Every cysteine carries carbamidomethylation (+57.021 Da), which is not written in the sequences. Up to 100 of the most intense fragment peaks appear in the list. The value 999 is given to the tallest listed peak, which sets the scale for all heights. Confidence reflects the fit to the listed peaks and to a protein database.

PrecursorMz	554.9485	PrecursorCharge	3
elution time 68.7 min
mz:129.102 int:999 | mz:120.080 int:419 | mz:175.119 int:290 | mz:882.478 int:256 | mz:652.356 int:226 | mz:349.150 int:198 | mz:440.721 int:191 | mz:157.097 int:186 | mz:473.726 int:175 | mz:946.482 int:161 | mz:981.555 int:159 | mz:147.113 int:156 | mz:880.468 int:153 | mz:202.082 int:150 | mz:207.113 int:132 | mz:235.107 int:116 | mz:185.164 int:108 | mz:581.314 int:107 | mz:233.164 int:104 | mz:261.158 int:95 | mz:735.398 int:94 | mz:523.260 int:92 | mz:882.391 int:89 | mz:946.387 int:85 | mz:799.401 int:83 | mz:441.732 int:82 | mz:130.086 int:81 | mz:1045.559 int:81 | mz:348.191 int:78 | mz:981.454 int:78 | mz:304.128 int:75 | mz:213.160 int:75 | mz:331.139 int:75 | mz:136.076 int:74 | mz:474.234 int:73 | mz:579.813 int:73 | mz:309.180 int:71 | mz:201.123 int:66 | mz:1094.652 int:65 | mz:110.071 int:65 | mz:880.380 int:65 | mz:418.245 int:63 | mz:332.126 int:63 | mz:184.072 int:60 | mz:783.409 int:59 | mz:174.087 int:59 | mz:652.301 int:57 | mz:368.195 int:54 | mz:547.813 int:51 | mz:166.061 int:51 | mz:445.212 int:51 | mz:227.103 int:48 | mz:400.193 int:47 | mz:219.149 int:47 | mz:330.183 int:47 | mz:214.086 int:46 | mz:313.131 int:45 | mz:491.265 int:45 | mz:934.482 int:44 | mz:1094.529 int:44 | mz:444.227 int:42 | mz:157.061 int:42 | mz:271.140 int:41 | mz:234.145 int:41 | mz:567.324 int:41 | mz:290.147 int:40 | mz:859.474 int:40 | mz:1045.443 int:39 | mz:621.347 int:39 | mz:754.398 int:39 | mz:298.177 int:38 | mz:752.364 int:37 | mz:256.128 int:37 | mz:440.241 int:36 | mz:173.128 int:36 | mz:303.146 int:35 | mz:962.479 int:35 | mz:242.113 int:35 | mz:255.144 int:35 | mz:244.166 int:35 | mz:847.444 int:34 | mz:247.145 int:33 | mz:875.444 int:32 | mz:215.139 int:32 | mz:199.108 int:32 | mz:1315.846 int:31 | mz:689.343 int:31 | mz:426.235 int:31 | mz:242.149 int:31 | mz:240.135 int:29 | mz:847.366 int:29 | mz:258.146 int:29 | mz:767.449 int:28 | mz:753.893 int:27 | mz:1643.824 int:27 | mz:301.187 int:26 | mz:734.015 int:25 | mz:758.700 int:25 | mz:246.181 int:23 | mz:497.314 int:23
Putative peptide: GVNSFLVFM[+15.9949]AYKDR, 99%
Modifications: oxidation on M9
Formula: C76H115N19O21S
Monoisotopic mass: 1661.8236 Da
Species: Homo sapiens
Residues the ladder does not order: G1-V2, S4-F5, M9-A10
Assignments: 175.119 -> y1, 290.147 -> y2, 418.245 -> y3, 581.314 -> y4, 400.193 -> y6^2+, 473.726 -> y7^2+, 523.260 -> y8^2+, 579.813 -> y9^2+, 157.097 -> b2, 271.140 -> b3, 368.195 -> y6-64^2+, 491.265 -> y8-64^2+, 847.444 -> b8-17, 129.102 -> a2, 330.183 -> internal SFL-18, 331.139 -> internal NSF-18, 348.191 -> internal SFL, 349.150 -> internal NSF, 120.080 -> Imm-F, 136.076 -> Imm-Y

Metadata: The sample was prepared from Homo sapiens. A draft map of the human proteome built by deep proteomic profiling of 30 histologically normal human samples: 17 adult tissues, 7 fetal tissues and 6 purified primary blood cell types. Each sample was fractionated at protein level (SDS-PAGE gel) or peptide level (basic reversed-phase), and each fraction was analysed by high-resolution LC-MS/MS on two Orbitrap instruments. The sample: clinical group: histologically normal; time: adult; material: frontal cortex; extract: basic reversed-phase peptide fractionation; method: basic reversed-phase fractionation, LTQ Orbitrap Elite; fraction: 20. Protein cleavage by trypsin. Tandem mass spectra were obtained by HCD.